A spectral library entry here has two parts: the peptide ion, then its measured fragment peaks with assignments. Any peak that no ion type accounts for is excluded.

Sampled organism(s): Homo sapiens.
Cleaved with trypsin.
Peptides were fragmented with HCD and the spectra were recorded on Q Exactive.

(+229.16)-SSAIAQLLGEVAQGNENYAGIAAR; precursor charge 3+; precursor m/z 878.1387
175.120 176 y1
187.072 55 internal GE
200.104 164 internal AQ
230.171 353 whole tag
246.157 70 y2
313.189 50 internal IAQ
317.194 194 y3
475.273 292 b3
487.301 146 y5
558.338 142 y6
560.363 62 a4
588.358 658 b4
659.395 382 b5
721.403 73 y7
759.457 77 a6
787.454 999 b6
835.446 152 y8
900.538 467 b7
964.489 87 y9
1013.628 114 b8
1078.531 99 y10
1118.526 66 y11-NH3
1135.553 414 y11
1199.689 107 b10
1246.586 114 y12-NH3
1263.612 149 y12
1334.650 272 y13
1433.717 69 y14
1619.782 81 y16
Est. probability: 90%

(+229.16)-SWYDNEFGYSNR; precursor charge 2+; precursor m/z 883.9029
120.081 155 immonium F
136.076 541 immonium Y
158.092 114 y1-NH3
159.092 84 immonium W
175.119 350 y1
202.082 64 internal SN
230.170 999 whole tag
244.093 84 internal NE
272.135 215 y2-NH3
289.162 79 y2
289.207 287 a1
317.202 573 b1
359.168 96 y3-NH3
376.194 120 y3
475.287 262 a2
485.271 67 b2-H2O
503.281 359 b2
522.232 60 y4-NH3
579.252 66 y5-NH3
596.278 142 y5
638.351 114 a3
666.345 222 b3
726.321 57 y6-NH3
743.347 430 y6
781.372 629 b4
872.390 65 y7
874.898 109 p-H2O^2+
895.414 213 b5
968.422 66 y8-H2O
969.409 149 y8-NH3
986.432 952 y8
996.467 174 a6
1024.458 420 b6
1084.431 61 y9-NH3
1101.460 191 y9
1143.535 58 a7
1171.523 100 b7
1228.543 265 b8
1264.526 250 y10
1391.604 70 b9
1450.604 274 y11
Est. probability: 99%

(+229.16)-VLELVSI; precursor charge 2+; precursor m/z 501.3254
132.102 141 y1
187.108 27 internal VS
201.123 41 y2-H2O
219.134 213 y2
230.170 120 whole tag
301.244 94 a1
329.238 185 b1
414.328 23 a2
442.322 188 b2
543.370 107 a3
571.365 999 b3
656.454 89 a4
684.449 470 b4
755.522 25 a5
783.517 60 b5
852.540 27 b6-H2O
870.547 14 b6
Est. probability: 85%
Close rivals: (+229.16)-VLEIVSL 10%

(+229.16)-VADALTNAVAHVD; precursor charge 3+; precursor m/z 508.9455
158.092 27 internal NA-CO
181.108 57 internal AH-CO
186.087 26 internal NA
198.088 14 internal TN-H2O
209.103 207 internal AH
209.140 86 internal HV-CO
216.098 58 internal TN
230.170 128 whole tag
233.113 21 y2
237.134 112 internal HV
285.156 37 internal NAV
287.135 39 internal TNA
301.244 59 a1
308.172 183 internal VAH
329.239 102 b1
370.172 154 y3
379.209 48 internal AVAH
400.276 72 b2
407.240 24 internal VAHV
441.209 98 y4
515.303 999 b3
540.278 34 y5
558.345 71 a4
586.340 723 b4
611.314 33 y6
671.429 54 a5
699.424 170 b5
725.357 23 y7
782.461 55 b6-H2O
800.473 21 b6
Est. probability: 99%

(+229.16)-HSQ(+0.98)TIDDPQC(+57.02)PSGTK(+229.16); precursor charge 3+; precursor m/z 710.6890
133.043 125 immonium C(cam)
157.097 26 internal PS-CO
185.092 36 internal PS
198.124 46 internal PQ-CO
213.086 42 internal DP
226.119 345 internal PQ
230.170 403 whole tag
341.147 37 internal DPQ
342.679 82 b4^2+
359.718 49 y5^2+
367.229 209 b1
376.275 237 y1
430.730 40 y6-H2O^2+
454.261 64 b2
477.324 144 y2
505.241 68 b7-H2O^2+
514.250 46 b7^2+
534.344 203 y3
583.304 237 b3
621.377 436 y4
666.344 139 b4-H2O
684.353 277 b4
700.418 69 y5-H2O
718.430 979 y5
797.433 51 b5
860.449 51 y6-H2O
878.459 89 y6
912.463 276 b6
1027.490 999 b7
Est. probability: 99%